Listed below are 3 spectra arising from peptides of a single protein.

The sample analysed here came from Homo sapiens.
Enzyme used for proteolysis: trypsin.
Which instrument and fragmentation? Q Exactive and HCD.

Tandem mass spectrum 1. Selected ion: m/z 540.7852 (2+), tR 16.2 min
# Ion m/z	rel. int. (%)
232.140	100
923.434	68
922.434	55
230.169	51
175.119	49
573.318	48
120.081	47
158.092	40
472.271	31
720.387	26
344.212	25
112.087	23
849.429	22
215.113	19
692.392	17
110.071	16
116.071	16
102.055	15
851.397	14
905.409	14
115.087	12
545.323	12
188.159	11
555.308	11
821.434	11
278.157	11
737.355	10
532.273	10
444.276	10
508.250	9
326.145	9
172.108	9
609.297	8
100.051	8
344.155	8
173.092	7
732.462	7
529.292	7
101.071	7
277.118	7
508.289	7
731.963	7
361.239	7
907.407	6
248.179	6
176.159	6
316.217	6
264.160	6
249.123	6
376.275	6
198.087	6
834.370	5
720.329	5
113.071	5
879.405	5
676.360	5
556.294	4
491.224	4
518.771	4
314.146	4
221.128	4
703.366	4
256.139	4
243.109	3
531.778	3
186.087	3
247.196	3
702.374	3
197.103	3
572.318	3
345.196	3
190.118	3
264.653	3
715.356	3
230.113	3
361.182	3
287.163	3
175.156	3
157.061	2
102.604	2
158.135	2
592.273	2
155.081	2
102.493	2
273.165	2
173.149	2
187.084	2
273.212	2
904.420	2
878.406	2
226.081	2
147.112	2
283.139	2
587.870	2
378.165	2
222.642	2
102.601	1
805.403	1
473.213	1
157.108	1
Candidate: [+229.1629]-NQTFEGR
Conf.: 99%
Also possible: n/a
Peaks accounted for: immonium Q 101.071, immonium E 102.055, immonium R-NH3 112.087, immonium F 120.081, y1-H2O 157.108, y1-NH3 158.092, y1 175.119, y2-NH3 215.113, TF-CO internal 221.128, QT internal 230.113, intact tag 230.169, y2 232.140, TF internal 249.123, FE internal 277.118, a1 316.217, y3-NH3 344.155, b1 344.212, y3 361.182, TFE internal 378.165, a2 444.276, b2 472.271, y4-NH3 491.224, y4 508.250, parent-H2O++ 531.778, parent-NH3++ 532.273, a3 545.323, b3-H2O 555.308, b3-NH3 556.294, b3 573.318, y5-NH3 592.273, y5 609.297, a4 692.392, b4-H2O 702.374, b4-NH3 703.366, y6-NH3 720.329, b4 720.387, y6 737.355, a5 821.434, b5 849.429

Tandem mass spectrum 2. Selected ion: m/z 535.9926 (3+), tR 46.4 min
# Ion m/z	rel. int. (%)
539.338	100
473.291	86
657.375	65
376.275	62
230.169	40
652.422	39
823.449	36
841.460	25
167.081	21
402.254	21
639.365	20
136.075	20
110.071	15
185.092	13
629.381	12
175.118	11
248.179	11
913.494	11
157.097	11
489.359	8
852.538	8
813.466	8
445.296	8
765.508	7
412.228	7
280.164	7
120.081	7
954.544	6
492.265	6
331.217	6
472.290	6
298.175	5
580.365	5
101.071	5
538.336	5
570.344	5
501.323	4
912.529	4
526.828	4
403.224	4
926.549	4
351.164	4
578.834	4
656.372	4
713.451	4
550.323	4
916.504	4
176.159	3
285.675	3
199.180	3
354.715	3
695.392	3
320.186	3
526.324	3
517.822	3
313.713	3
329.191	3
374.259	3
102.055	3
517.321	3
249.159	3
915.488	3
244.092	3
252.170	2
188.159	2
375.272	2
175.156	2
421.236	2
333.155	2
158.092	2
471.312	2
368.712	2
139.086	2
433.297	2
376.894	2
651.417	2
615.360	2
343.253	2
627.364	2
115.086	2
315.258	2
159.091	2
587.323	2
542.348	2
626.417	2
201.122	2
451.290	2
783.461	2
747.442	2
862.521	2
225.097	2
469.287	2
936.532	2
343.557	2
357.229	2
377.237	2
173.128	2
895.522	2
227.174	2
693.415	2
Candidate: [+229.1629]-TAAPSPSLLYK[+229.1629]
Conf.: 99%
Also possible: n/a
Peaks accounted for: immonium Y 136.075, PS-CO internal 157.097, PS-H2O internal 167.081, SL-CO internal 173.128, PS internal 185.092, LL-CO internal 199.180, SL internal 201.122, LL internal 227.174, intact tag 230.169, PSL-H2O internal 280.164, PSL internal 298.175, b1 331.217, a2 374.259, y1 376.275, b2 402.254, a3 445.296, b3 473.291, y2 539.338, a4 542.348, b4 570.344, a5 629.381, b5-H2O 639.365, y3 652.422, b5 657.375, y4 765.508, a7 813.466, b7-H2O 823.449, b7 841.460, y5 852.538, a8 926.549, b8-H2O 936.532, b8 954.544

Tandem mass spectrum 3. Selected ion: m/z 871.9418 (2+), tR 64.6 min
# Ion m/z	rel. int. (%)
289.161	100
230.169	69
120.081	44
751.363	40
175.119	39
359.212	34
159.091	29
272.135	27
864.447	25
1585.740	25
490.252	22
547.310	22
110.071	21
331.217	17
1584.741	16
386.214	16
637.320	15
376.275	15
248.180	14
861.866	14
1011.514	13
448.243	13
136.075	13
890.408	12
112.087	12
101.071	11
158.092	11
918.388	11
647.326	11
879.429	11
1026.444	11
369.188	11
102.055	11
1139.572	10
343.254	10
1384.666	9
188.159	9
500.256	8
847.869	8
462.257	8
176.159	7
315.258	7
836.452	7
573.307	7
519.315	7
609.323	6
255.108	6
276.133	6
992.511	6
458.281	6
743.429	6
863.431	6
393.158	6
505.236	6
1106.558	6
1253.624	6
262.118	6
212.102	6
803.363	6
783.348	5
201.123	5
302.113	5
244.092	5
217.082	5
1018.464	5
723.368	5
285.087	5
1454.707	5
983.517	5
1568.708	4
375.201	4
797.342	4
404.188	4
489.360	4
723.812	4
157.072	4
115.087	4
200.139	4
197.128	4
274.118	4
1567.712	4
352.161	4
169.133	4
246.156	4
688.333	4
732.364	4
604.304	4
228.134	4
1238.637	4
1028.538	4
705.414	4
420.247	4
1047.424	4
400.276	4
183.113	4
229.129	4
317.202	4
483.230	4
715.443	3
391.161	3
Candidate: [+229.1629]-EMFNLFQVTDNR
Conf.: 99%
Also possible: n/a
Peaks accounted for: immonium Q 101.071, immonium E 102.055, immonium R-NH3 112.087, immonium F 120.081, y1-NH3 158.092, y1 175.119, VT-H2O internal 183.113, NL-CO internal 200.139, VT internal 201.123, TD internal 217.082, NL internal 228.134, intact tag 230.169, FN internal 262.118, y2-NH3 272.135, FQ internal 276.133, y2 289.161, a1 331.217, b1 359.212, FNL internal 375.201, MFN internal 393.158, y3 404.188, a2 462.257, b2 490.252, y4 505.236, y5 604.304, a3 609.323, b3 637.320, a4 723.368, y6 732.364, b4 751.363, a5 836.452, parent-NH3++ 863.431, b5 864.447, y7 879.429, a6 983.517, y8 992.511, b6 1011.514, y9 1106.558, b7 1139.572, b8 1238.637, y10 1253.624, y11 1384.666, b10 1454.707

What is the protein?
Death-inducer obliterator 1 (DIDO1, Q9BTC0).